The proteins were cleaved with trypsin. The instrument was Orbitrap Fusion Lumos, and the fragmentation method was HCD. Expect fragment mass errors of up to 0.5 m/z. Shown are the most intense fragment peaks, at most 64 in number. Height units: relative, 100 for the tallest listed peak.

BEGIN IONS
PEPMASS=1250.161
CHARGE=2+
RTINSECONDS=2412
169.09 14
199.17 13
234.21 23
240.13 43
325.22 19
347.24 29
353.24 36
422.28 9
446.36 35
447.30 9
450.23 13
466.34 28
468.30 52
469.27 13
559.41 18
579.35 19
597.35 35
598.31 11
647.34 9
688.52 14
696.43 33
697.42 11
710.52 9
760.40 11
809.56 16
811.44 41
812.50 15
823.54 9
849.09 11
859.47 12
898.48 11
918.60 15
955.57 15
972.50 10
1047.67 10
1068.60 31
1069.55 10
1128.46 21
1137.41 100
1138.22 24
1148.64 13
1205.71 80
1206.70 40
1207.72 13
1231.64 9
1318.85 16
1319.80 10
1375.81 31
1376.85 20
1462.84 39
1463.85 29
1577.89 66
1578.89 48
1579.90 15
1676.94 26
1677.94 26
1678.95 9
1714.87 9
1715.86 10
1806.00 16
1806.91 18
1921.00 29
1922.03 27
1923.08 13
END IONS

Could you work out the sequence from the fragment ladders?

Precursor record: m/z 1250.161 | charge 2+ | neutral mass 2498.307 Da.

y series, read from the C-terminus, beginning at water plus a proton (19.018):
y2 234.21: +215.19 = perhaps K/Q + S, or N + T (order unknown)
y3 347.24: +113.03 = L/I
y4 446.36: +99.12 = V
y5 559.41: +113.05 = L/I
y6 688.52: +129.11 = E
y8 918.60: +230.08 = perhaps D + D, or E + T, or M + V (order unknown)
y9 1047.67: +129.07 = E
y10 1148.64: +100.97 = T
y11 1205.71: +57.07 = G
y12 1318.85: +113.14 = L/I
y13 1375.81: +56.96 = G
y14 1462.84: +87.03 = S
y15 1577.89: +115.05 = D
y16 1676.94: +99.05 = V
y17 1806.00: +129.06 = E
y18 1921.00: +115.00 = D
Remaining mass between the last y ion and MH+: 578.31 = residues left unassigned

The b ladder begins at 1.007 (a proton) and is read from the N-terminus:
b 466.34: +465.33 = residues left unassigned
b 579.35: +113.01 = L/I
b 823.54: +244.19 = perhaps D + E, or F + P, or L/I + M, or M(+15.99) + P (order unknown)

The steps fix [465.33]LDEVDSGLGTE[230.08]ELVL[215.19], where a mass stands for residues that they leave open. I and L are not distinguished.

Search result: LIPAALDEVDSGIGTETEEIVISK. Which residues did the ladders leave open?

465.33 Da is LIPAA, whose residues add up to 465.295.
230.08 Da is TE, whose residues add up to 230.090.
215.19 Da is SK, whose residues add up to 215.127.
Calculated mass 2498.300 Da; observed 2498.307 Da.

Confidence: near certain, 99%
Ions assigned: y22²⁺ = 1137.41, y11 = 1205.71, y15 = 1577.89, y15+i = 1578.89, y11+i = 1206.70, y14 = 1462.84, y4 = 446.36, y13 = 1375.81, y18 = 1921.00, y14+i = 1463.85, y3 = 347.24, b5 = 466.34, y18+i = 1922.03, y16+i = 1677.94, y16 = 1676.94, y2 = 234.21, y13+i = 1376.85, b6 = 579.35, y17+i = 1806.91, y5 = 559.41, y12 = 1318.85, y17 = 1806.00, y8 = 918.60, y6 = 688.52, a2 = 199.17, y10 = 1148.64, y12+i = 1319.80, y9 = 1047.67, b8 = 823.54, y4+i = 447.30